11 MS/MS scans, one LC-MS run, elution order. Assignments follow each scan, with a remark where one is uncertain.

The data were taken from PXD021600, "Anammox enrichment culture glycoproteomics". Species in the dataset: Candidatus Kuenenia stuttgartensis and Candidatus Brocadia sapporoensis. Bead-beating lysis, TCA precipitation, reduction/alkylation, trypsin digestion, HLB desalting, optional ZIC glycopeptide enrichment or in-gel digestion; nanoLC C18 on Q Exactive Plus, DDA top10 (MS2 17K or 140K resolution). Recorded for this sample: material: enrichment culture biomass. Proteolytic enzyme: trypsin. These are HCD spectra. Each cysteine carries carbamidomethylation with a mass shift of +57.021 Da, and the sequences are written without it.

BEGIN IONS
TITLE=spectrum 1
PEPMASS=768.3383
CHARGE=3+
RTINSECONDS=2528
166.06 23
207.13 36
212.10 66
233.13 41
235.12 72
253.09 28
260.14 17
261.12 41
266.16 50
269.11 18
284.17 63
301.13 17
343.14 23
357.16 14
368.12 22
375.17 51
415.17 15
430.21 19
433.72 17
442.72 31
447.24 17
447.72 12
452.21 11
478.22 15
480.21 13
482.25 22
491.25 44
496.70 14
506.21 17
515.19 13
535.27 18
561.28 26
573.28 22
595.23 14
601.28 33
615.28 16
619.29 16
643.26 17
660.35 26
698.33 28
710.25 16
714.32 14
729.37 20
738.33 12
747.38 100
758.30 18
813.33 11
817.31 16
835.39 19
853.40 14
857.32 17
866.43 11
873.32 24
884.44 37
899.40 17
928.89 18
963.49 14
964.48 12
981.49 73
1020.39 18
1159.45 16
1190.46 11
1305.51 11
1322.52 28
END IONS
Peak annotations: 207.13 [int PH-CO]; 212.10 [int PN]; 233.13 [a2]; 235.12 [int PH]; 253.09 [int HD]; 261.12 [b2]; 266.16 [y2-H2O]; 269.11 [int MH]; 284.17 [y2]; 343.14 [int PNM]; 357.16 [b3-H2O]; 368.12 [int HDD]; 375.17 [b3]; 415.17 [int NYH]; 430.21 [y3-NH3]; 433.72 [y7-H2O(2+)]; 442.72 [y7(2+)]; 447.24 [y3]; 478.22 [a4]; 480.21 [int PNMH]; 482.25 [y8-H2O(2+)]; 491.25 [y8(2+)]; 506.21 [b4]; 515.19 [int HDDF]; 535.27 [int PHSVN]; 561.28 [y4]; 595.23 [int PNMHD]; 660.35 [y5]; 698.33 [int PHSVNY]; 729.37 [y6-H2O]; 747.38 [y6]; 758.30 [b6]; 813.33 [b14-H2O(2+)]; 866.43 [y7-H2O]; 873.32 [b7]; 884.44 [y7]; 899.40 [y15(2+)]; 928.89 [b16(2+)]; 963.49 [y8-H2O]; 981.49 [y8]; 1020.39 [b8]; 1190.46 [b10-H2O]; 1322.52 [b11]
Likeliest peptide: YPNMHDDFSTNPHSVNYHK
Probability correct: 0.98
Formula: C101H139N29O32S
Error: +3.0 ppm
Cleavages seen: 13 of 18
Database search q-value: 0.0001
Measured neutral mass: 2301.993 Da
Order not shown by the fragments: Y1-P2, H5-D6, S9-N11, H18-K19

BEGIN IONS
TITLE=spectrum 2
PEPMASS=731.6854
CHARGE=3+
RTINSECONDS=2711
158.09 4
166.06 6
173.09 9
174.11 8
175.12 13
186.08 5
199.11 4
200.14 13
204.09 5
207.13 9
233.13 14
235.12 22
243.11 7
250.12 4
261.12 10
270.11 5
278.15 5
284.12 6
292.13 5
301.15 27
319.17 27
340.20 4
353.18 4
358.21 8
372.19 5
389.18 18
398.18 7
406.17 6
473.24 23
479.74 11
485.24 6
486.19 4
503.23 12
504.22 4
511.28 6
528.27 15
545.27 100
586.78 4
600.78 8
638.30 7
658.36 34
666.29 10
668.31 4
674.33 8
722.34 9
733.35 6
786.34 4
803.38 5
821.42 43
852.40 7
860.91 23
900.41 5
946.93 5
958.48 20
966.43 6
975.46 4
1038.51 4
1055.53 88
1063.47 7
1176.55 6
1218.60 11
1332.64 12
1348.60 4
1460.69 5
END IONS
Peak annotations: 158.09 [y1-NH3]; 173.09 [b2]; 175.12 [y1]; 200.14 [int AK]; 207.13 [int PH-CO]; 233.13 [int PY-CO]; 235.12 [int PH]; 243.11 [int QN]; 261.12 [int PY]; 270.11 [int GDP]; 284.12 [int PEG]; 292.13 [int YQ]; 301.15 [int KGD]; 319.17 [y3]; 340.20 [b4-H2O]; 358.21 [b4]; 372.19 [int AKGD]; 389.18 [int PYQ]; 398.18 [int YPH]; 473.24 [b5]; 479.74 [y8(2+)]; 503.23 [int PYQN]; 528.27 [y9(2+)]; 545.27 [y5]; 658.36 [y6]; 666.29 [int PYQNY]; 674.33 [y17(3+)]; 722.34 [y12-NH3(2+)]; 733.35 [b7]; 803.38 [y13-H2O(2+)]; 821.42 [y7]; 852.40 [y14-NH3(2+)]; 860.91 [y14(2+)]; 946.93 [y16(2+)]; 958.48 [y8]; 975.46 [b9]; 1038.51 [y9-NH3]; 1055.53 [y9]; 1218.60 [y10]; 1332.64 [y11]; 1460.69 [y12]
Likeliest peptide: TAKGDPYQNYPHYIPEGSR
Probability correct: 0.99
Formula: C98H141N27O31
Error: +2.6 ppm
Cleavages seen: 14 of 18
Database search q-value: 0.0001
From protein: Hydrazine synthase subunit alpha (kuste2861, Q1Q0T2)
Protein positions: 67-85
Measured neutral mass: 2192.034 Da
Order not shown by the fragments: T1-A2, P6-Y7, P15-E16, G17-S18

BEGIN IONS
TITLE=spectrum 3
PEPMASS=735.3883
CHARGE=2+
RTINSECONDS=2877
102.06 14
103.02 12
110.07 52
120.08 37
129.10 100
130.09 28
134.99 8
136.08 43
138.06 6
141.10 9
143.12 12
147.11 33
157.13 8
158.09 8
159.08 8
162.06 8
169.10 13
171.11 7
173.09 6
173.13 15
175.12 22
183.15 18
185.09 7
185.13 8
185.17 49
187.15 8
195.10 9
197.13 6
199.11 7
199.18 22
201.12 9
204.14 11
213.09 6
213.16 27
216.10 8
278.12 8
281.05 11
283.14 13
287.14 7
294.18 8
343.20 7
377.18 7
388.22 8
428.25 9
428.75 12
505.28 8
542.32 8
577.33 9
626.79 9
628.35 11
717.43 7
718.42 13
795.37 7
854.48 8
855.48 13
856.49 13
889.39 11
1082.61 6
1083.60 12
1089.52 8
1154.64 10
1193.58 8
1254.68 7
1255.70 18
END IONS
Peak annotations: 110.07 [imm(H)]; 120.08 [imm(F)]; 129.10 [y1-H2O]; 130.09 [y1-NH3]; 143.12 [a2]; 147.11 [y1]; 171.11 [b2]; 294.18 [y2]; 505.28 [y5]; 718.42 [b7]; 1089.52 [y10]
Likeliest peptide: GIPITVHCSPGGFK
Probability correct: 0.99
Formula: C66H104N18O18S
Error: +8.4 ppm
Cleavages seen: 6 of 13
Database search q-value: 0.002
From protein: Amidohydrolase (KsCSTR_08220, Q1PZA6)
Protein positions: 472-485
Measured neutral mass: 1468.762 Da
Order not shown by the fragments: G1-I2, P3-I4, T5-H7, C8-S9, P10-G12

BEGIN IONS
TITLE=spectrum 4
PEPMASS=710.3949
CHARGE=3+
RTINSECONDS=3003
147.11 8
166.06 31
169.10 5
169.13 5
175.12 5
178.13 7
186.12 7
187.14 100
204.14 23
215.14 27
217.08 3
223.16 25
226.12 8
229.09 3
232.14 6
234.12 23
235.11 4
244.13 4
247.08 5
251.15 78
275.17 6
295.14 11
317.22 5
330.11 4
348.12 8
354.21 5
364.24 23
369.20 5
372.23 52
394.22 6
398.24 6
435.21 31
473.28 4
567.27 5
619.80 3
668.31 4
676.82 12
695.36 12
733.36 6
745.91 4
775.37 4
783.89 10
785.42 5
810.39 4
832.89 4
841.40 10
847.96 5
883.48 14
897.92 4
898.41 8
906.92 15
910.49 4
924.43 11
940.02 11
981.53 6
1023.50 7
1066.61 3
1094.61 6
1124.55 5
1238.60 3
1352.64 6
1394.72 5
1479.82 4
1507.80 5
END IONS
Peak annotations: 147.11 [y1]; 186.12 [y2-H2O]; 204.14 [y2]; 223.16 [a2]; 226.12 [int PAG]; 251.15 [b2]; 275.17 [y3]; 354.21 [y4-H2O]; 364.24 [b3]; 372.23 [y4]; 473.28 [y5]; 745.91 [y15(2+)]; 785.42 [y8]; 847.96 [y17(2+)]; 883.48 [y18(2+)]; 940.02 [y19(2+)]
Likeliest peptide: IHIAGFGPNRPIAPNTTPAGK
Probability correct: 0.99
Formula: C96H153N29O26
Error: +4.1 ppm
Cleavages seen: 10 of 20
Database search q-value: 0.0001
From protein: Flagellar motor rotation protein MotB (MotB, Q1PZJ0)
Protein positions: 177-197
Measured neutral mass: 2128.163 Da
Order not shown by the fragments: I1-H2, G5-F6, G7-A13, P14-T16

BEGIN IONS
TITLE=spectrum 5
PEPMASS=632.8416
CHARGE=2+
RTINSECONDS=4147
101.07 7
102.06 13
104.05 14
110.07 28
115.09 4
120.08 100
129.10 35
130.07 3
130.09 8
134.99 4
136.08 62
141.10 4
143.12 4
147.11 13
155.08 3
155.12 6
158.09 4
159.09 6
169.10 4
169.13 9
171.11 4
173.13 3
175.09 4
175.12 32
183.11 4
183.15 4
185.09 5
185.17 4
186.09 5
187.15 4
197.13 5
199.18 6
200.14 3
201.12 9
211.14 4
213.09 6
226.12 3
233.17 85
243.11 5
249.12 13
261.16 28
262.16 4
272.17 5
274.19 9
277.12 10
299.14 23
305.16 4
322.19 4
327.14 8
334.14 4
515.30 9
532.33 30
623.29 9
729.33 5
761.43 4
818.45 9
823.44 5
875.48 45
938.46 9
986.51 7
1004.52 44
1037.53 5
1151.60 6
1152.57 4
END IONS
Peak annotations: 101.07 [imm(Q)]; 102.06 [imm(E)]; 120.08 [imm(F)]; 158.09 [y1-NH3]; 175.12 [y1]; 183.15 [int PL-CO]; 186.09 [int GQ]; 211.14 [int PL]; 233.17 [a2]; 243.11 [int GGQ]; 249.12 [int FE-CO]; 261.16 [b2]; 277.12 [int FE]; 305.16 [y2-NH3]; 322.19 [y2]; 334.14 [int FEG]; 515.30 [y4-NH3]; 532.33 [y4]; 761.43 [y6]; 818.45 [y7]; 875.48 [y8]; 986.51 [y9-H2O]; 1004.52 [y9]
Likeliest peptide: LFEGGQTPLFR
Probability correct: 0.99
Formula: C59H89N15O16
Error: +5.9 ppm
Cleavages seen: 7 of 10
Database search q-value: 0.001
From protein: Large ribosomal subunit protein uL15 (rplO, Q1Q158)
Protein positions: 49-59
Measured neutral mass: 1263.669 Da
Order not shown by the fragments: L1-F2, Q6-T7, P8-L9

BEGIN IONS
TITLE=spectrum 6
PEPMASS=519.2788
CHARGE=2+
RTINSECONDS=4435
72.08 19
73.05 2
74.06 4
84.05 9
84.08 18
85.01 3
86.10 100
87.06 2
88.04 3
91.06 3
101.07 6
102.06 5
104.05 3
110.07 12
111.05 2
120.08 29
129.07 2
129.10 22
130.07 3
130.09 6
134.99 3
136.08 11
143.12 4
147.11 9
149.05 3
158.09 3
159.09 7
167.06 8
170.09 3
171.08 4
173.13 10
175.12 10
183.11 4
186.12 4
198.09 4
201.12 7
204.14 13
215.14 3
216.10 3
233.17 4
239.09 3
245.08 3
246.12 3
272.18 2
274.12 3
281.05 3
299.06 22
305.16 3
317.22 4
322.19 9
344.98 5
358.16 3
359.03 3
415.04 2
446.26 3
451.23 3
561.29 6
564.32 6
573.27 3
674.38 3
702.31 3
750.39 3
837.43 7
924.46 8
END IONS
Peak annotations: 84.05 [imm(E-H2O)]; 86.10 [imm(L/I)]; 102.06 [imm(E)]; 120.08 [imm(F)]; 158.09 [y1-NH3]; 159.09 [imm(W)]; 173.13 [a2]; 175.12 [y1]; 183.11 [b2-H2O]; 201.12 [b2]; 246.12 [int SW-CO]; 274.12 [int SW]; 305.16 [y2-NH3]; 322.19 [y2]; 451.23 [y3]; 564.32 [y4]; 750.39 [y5]; 837.43 [y6]; 924.46 [y7]
Likeliest peptide: ISSWLEFR
Probability correct: 0.99
Formula: C49H72N12O13
Error: +8.5 ppm
Cleavages seen: 7 of 7
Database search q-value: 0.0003
From protein: Small ribosomal subunit protein uS4 (rpsD, A0A2C9CID0)
Protein positions: 192-199
Measured neutral mass: 1036.543 Da
Order not shown by the fragments: none

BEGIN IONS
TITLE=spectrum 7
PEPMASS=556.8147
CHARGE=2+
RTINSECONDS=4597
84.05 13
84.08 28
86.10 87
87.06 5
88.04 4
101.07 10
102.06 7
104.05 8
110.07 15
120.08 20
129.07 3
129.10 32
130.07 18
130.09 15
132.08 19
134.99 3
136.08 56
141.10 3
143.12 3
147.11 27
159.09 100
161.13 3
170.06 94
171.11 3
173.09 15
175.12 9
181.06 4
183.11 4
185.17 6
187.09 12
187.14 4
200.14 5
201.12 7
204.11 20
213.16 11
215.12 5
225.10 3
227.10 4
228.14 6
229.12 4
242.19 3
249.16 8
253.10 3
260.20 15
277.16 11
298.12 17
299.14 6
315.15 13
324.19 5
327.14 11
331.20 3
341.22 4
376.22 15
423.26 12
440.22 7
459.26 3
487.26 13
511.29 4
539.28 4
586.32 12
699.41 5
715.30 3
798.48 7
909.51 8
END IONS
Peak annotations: 84.05 [imm(Q-NH3)]; 84.08 [imm(K-NH3)]; 86.10 [imm(L/I)]; 101.07 [imm(Q)]; 129.10 [y1-H2O]; 130.09 [y1-NH3]; 136.08 [imm(Y)]; 147.11 [y1]; 159.09 [imm(W)]; 185.17 [int VI-CO]; 200.14 [int QV-CO]; 213.16 [int VI]; 228.14 [int QV]; 242.19 [y2-H2O]; 249.16 [int IY-CO]; 260.20 [y2]; 277.16 [int IY]; 298.12 [b2-NH3]; 315.15 [b2]; 327.14 [int YY]; 341.22 [int QVI]; 376.22 [int VIY]; 423.26 [y3]; 440.22 [int IYY]; 539.28 [int VIYY]; 586.32 [y4]; 699.41 [y5]; 798.48 [y6]; 909.51 [y7-NH3]
Likeliest peptide: WQVIYYIK
Probability correct: 0.99
Formula: C57H81N11O12
Error: +7.4 ppm
Cleavages seen: 6 of 7
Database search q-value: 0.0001
Measured neutral mass: 1111.615 Da
Order not shown by the fragments: W1-Q2

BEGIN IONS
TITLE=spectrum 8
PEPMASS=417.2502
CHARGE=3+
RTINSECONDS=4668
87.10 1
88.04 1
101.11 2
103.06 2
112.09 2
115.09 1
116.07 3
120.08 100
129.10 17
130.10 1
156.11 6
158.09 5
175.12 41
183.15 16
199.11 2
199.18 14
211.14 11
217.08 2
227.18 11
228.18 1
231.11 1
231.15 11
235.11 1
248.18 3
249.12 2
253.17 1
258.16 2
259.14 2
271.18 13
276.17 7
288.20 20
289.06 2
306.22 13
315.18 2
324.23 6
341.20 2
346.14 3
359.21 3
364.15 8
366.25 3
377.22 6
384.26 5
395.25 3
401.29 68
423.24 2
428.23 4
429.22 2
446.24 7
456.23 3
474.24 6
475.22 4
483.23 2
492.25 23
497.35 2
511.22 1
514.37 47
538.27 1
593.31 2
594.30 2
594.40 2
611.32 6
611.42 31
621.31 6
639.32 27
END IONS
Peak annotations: 88.04 [imm(D)]; 101.11 [a1]; 112.09 [imm(R-NH3)]; 120.08 [imm(F)]; 158.09 [y1-NH3]; 175.12 [y1]; 183.15 [int PL-CO]; 199.18 [int LL-CO]; 211.14 [int PL]; 217.08 [int TD]; 227.18 [int LL]; 231.11 [int FT-H2O]; 248.18 [a2]; 249.12 [int FT]; 258.16 [b2-H2O]; 259.14 [b2-NH3]; 271.18 [y2-NH3]; 276.17 [b2]; 288.20 [y2]; 306.22 [y5(2+)]; 324.23 [int PLL]; 346.14 [int FTD-H2O]; 359.21 [b3-H2O]; 364.15 [int FTD]; 377.22 [b3]; 384.26 [y3-NH3]; 401.29 [y3]; 474.24 [b4-H2O]; 475.22 [b4-NH3]; 492.25 [b4]; 497.35 [y4-NH3]; 511.22 [int FTDF]; 514.37 [y4]; 594.40 [y5-NH3]; 611.32 [a5]; 611.42 [y5]; 621.31 [b5-H2O]; 639.32 [b5]
Likeliest peptide: KFTDFPLLIR
Probability correct: 0.99
Formula: C61H96N14O14
Error: +4.6 ppm
Cleavages seen: 8 of 9
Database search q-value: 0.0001
From protein: Nitrite oxidoreductase subunit A (narG, Q1PZD8)
Protein positions: 379-388
Measured neutral mass: 1248.729 Da
Order not shown by the fragments: K1-F2

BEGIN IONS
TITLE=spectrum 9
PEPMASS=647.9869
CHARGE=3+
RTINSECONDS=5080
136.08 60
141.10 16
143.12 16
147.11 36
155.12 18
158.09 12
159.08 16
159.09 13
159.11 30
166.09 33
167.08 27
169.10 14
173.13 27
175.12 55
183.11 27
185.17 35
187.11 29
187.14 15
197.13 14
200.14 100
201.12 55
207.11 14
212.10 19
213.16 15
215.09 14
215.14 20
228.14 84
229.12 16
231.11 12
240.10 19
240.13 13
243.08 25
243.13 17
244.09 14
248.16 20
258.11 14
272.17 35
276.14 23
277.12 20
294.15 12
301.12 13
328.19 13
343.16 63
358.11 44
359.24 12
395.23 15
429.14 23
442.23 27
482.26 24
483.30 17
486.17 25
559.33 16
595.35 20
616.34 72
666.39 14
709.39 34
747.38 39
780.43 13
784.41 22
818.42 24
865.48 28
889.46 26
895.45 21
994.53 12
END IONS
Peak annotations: 158.09 [y1-NH3]; 175.12 [y1]; 240.13 [b2-H2O]; 359.24 [y3]; 559.33 [y5]; 616.34 [y6]; 747.38 [y7]; 818.42 [y8]; 889.46 [y9]
Likeliest peptide: EKFGEESFVAAMGAEAIR
Probability correct: 0.90
Formula: C85H132N22O28S
Error: +4.5 ppm
Cleavages seen: 7 of 17
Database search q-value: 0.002
From protein: DNA-directed RNA polymerase subunit beta' (rpoC, Q1Q127)
Protein positions: 165-182
Measured neutral mass: 1940.939 Da
Order not shown by the fragments: E1-V9, A14-E15, A16-I17

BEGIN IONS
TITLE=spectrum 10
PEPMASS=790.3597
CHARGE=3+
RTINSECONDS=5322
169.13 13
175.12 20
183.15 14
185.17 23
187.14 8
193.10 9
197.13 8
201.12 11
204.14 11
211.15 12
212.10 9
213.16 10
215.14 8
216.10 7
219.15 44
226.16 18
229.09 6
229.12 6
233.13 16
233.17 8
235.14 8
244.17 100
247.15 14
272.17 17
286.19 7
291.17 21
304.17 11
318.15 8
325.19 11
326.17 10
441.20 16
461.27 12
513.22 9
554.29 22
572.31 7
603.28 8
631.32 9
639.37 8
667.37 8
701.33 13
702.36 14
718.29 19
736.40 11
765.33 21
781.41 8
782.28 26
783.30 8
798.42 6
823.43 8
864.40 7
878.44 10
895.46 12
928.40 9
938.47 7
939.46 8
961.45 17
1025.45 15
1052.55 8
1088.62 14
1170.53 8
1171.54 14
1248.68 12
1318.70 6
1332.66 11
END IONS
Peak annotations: 183.15 [a2]; 211.15 [b2]; 226.16 [y2-H2O]; 244.17 [y2]; 318.15 [int PYG]; 326.17 [int PLD]; 441.20 [int PLDD]; 513.22 [y9(2+)]; 554.29 [b5]; 639.37 [a6]; 667.37 [b6]; 701.33 [y7-CH4SO]; 765.33 [y7]; 781.41 [b7]; 864.40 [y8-CH4SO]; 878.44 [b8-NH3]; 895.46 [b8]; 928.40 [y8]; 961.45 [y9-CH4SO]; 1025.45 [y9]
Likeliest peptide: LPLDDLNNYDGNPYGM[+15.9949]AMDPK
Probability correct: 0.45
Other candidates: LPLDDLNNYDGNPYGMAM[+15.9949]DPK, 0.40
Measured neutral mass: 2368.057 Da

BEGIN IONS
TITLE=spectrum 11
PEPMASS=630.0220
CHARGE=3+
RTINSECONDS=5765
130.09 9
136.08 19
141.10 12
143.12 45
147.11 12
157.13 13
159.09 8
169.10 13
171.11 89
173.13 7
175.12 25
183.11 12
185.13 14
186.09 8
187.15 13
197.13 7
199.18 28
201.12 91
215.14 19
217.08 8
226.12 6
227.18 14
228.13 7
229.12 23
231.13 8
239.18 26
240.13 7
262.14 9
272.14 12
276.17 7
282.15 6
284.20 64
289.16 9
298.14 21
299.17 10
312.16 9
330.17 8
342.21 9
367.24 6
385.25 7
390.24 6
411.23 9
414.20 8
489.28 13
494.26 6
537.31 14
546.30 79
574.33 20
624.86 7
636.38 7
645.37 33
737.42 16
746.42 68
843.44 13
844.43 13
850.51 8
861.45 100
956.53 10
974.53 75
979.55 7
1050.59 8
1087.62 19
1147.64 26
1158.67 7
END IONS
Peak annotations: 130.09 [y1-NH3]; 147.11 [y1]; 201.12 [a2]; 229.12 [b2]; 262.14 [y2]; 284.20 [int GIL]; 298.14 [int PAE]; 299.17 [int LQG]; 390.24 [y3]; 411.23 [int PAEI]; 414.20 [b4]; 537.31 [y4]; 574.33 [y10(2+)]; 624.86 [y11(2+)]; 636.38 [y5]; 737.42 [y6]; 850.51 [y7]; 979.55 [y8]; 1050.59 [y9]; 1147.64 [y10]
Likeliest peptide: DLQGILTPAEITVFKDK
Probability correct: 0.99
Formula: C86H142N20O27
Error: +4.7 ppm
Cleavages seen: 13 of 16
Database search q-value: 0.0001
From protein: Large ribosomal subunit protein uL11 (rplK, Q1Q132)
Protein positions: 48-64
Measured neutral mass: 1887.044 Da
Order not shown by the fragments: D1-L2, Q3-G4